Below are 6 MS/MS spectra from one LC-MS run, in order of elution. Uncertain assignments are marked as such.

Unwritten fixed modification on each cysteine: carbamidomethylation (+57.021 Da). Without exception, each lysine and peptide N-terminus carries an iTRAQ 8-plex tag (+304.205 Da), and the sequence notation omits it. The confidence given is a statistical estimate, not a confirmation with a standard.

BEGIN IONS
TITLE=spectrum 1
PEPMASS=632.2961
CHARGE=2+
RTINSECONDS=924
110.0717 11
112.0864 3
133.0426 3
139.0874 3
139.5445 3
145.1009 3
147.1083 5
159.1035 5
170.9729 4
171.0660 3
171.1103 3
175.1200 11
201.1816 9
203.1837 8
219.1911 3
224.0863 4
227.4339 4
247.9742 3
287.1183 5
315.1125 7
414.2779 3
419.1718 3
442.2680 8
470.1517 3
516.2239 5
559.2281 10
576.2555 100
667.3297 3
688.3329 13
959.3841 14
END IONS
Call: no reliable match

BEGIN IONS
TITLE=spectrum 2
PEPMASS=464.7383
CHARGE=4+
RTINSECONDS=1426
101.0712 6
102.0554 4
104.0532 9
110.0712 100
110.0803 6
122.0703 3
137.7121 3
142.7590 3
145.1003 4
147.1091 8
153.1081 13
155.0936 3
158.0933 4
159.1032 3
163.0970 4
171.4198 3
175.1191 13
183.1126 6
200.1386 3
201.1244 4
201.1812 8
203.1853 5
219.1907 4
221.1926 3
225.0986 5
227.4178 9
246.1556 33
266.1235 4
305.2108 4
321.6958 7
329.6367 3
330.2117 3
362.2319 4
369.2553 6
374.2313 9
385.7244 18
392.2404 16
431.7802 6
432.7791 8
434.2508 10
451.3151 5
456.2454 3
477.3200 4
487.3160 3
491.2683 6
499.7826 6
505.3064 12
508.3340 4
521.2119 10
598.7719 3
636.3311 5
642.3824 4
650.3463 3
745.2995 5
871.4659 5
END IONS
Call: SLHQVEISHCDAR (confidence 0.99)
PTMs: only the fixed ones
Molecular formula: C70[13C]7H126N25[15N]O25S
Calculated monoisotopic mass: 1854.9313 Da
Interpreted peaks: 175.1191: y1, 246.1556: y2, 521.2119: y4, 329.6367: y5(2+), 745.2995: y6, 392.2404: b1, 642.3824: b3, 321.6958: b3(2+), 385.7244: b4(2+), 499.7826: b6(2+), 158.0933: y1-NH3, 598.7719: y10-H2O(2+), 487.3160: b2-H2O, 491.2683: b6-NH3(2+), 183.1126: int(IS-H2O), 201.1244: int(IS), 225.0986: int(SH), 266.1235: int(HQ), 101.0712: imm. Q, 102.0554: imm. E, 110.0712: imm. H, 305.2108: whole tag

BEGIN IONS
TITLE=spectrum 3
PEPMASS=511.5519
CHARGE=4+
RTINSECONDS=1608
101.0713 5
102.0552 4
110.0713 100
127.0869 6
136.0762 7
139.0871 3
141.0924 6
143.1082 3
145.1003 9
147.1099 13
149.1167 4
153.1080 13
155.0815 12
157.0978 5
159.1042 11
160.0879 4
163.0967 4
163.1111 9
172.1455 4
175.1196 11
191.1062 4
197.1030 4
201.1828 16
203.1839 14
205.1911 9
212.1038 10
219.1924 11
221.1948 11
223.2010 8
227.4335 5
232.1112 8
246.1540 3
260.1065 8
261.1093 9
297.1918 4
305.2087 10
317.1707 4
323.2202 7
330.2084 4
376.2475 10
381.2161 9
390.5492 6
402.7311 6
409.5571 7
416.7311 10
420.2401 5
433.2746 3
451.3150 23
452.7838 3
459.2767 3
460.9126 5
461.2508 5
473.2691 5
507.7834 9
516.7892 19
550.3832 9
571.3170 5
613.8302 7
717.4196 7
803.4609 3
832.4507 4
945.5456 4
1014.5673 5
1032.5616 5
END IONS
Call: DRGQAISHGPGLVK (confidence 0.98)
PTMs: only the fixed ones
Molecular formula: C75[13C]14H151N27[15N]2O25
Calculated monoisotopic mass: 2042.1846 Da
Interpreted peaks: 451.3150: y1, 550.3832: y2, 420.2401: b1, 381.2161: b4(2+), 832.4507: b5, 416.7311: b5(2+), 945.5456: b6, 473.2691: b6(2+), 1032.5616: b7, 516.7892: b7(2+), 390.5492: b8(3+), 613.8302: b9(2+), 409.5571: b9(3+), 460.9126: b11(3+), 1014.5673: b7-H2O, 507.7834: b7-H2O(2+), 127.0869: int(GP-CO), 155.0815: int(GP), 212.1038: int(GPG), 101.0713: imm. Q, 110.0713: imm. H, 461.2508: b11(3+) isotope

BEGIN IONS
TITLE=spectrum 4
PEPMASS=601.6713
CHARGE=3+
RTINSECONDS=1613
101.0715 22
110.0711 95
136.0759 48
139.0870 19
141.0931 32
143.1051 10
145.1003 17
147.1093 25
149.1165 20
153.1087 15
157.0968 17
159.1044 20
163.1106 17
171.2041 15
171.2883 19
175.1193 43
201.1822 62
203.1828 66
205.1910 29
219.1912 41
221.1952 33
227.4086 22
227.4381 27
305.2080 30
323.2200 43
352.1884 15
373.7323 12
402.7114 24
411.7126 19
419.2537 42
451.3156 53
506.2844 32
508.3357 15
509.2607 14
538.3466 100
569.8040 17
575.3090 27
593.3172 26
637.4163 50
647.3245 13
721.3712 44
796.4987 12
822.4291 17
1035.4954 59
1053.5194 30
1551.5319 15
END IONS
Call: NSSQTSGSLVSK (confidence 0.99)
PTMs: only the fixed ones
Molecular formula: C61[13C]14H131N21[15N]2O27
Calculated monoisotopic mass: 1801.9995 Da
Interpreted peaks: 451.3156: y1, 538.3466: y2, 637.4163: y3, 419.2537: b1, 506.2844: b2, 593.3172: b3, 721.3712: b4, 822.4291: b5, 575.3090: b3-H2O, 1035.4954: b8-H2O, 101.0715: imm. Q

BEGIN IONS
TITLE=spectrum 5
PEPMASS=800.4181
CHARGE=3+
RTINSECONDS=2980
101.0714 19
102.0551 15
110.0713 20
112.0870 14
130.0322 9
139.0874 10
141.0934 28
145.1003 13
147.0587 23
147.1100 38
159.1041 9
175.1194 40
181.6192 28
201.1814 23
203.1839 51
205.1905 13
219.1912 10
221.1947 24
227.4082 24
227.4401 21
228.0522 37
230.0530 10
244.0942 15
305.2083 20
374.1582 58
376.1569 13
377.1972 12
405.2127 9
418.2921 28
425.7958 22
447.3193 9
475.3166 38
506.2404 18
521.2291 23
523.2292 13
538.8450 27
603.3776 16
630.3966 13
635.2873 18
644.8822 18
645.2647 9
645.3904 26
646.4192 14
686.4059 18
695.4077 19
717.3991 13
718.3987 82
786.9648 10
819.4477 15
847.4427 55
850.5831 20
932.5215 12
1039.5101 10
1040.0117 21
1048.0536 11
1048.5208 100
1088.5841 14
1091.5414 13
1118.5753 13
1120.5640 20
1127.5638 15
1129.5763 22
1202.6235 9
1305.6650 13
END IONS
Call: no peptide assigned

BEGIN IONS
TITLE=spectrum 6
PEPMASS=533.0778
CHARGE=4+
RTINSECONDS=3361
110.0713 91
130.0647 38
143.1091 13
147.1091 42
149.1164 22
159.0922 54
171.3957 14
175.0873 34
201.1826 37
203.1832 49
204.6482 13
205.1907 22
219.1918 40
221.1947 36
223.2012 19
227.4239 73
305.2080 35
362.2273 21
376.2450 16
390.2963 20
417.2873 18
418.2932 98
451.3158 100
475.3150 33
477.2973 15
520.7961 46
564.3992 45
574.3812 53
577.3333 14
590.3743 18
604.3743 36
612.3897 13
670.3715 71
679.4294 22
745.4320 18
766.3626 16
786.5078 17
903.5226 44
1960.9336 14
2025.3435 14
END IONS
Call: GLVPTMHLADILIK (confidence 0.99)
PTMs: only the fixed ones
Molecular formula: C84[13C]14H169N23[15N]2O24S
Calculated monoisotopic mass: 2128.2903 Da
Interpreted peaks: 451.3158: y1, 564.3992: y2, 362.2273: b1, 475.3150: b2, 574.3812: b3, 903.5226: b6, 520.7961: b7(2+), 577.3333: b8(2+), 670.3715: b10(2+), 110.0713: imm. H

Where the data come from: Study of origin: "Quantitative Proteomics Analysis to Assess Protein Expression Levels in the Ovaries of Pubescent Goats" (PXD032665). This sample is of Capra hircus origin. enzyme=trypsin. Measurements were performed with Q Exactive HF as the instrument.